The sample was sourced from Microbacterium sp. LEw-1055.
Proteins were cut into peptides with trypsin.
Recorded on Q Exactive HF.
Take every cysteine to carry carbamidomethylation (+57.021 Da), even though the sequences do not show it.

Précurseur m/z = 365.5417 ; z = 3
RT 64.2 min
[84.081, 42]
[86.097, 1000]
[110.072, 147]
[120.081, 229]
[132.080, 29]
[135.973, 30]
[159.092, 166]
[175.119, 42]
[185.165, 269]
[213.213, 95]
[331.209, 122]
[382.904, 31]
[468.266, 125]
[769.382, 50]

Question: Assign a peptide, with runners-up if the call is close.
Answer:
1) LVIDWHGVR - very strong, 99%

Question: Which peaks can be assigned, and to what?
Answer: L/I immonium (86.097), H immonium (110.072), W immonium (159.092), y1 (175.119), a2 (185.165), y3 (331.209), y4 (468.266), y6 (769.382)

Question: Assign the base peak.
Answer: m/z 86.097, ion L/I immonium, the immonium ion of leucine or isoleucine.